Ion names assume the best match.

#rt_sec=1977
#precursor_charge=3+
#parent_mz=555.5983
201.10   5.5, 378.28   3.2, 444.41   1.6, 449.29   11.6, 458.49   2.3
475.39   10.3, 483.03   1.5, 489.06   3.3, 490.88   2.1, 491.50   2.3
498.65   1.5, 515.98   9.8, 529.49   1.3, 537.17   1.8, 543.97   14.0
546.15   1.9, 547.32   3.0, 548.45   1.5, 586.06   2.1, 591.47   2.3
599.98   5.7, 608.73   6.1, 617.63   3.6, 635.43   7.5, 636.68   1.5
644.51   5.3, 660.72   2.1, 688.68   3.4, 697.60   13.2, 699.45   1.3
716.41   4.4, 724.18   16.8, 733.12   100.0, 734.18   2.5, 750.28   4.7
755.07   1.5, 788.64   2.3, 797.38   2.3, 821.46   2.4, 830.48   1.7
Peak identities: 378.28 y3 +AC[Carbamidomethyl]K; 449.29 y4 +A; 635.43 y6 +SV; 750.28 y7 +D; 821.46 y8 +A; 475.39 y9 2+ +K; 617.63 y12 2+ +QGV; 697.60 y13 2+ +C[Carbamidomethyl]; 733.12 y14 2+ +A; 797.38 y15 2+ +E; 201.10 b2 +AE; 716.41 b7; 458.49 b9 2+ +KA; 644.51 b13 2+; 724.18 y14-H2O 2+; 599.98 b12-H2O 2+; 515.98 b10 2+ or y10-H2O 2+
Candidates:
  AEAC[Carbamidomethyl]QGVKADSVAAC[Carbamidomethyl]K (prob. 99%)
Theoretical neutral mass: 1663.7658 Da; Precursor error: +4.4 ppm; Matched intensity: 77%; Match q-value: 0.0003; Protein match: D-xylose-binding periplasmic protein (xylF, A0A8G2IXZ0); Residues: 331-346

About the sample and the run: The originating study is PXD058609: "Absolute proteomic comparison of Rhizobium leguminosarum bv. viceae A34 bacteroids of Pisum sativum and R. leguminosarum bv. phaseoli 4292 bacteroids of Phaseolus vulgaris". Experimental condition: material: root nodule bacteroids. Protease used: trypsin. Acquisition: CID on LTQ Orbitrap. Fragment masses are of low resolution, good to about 0.5 m/z.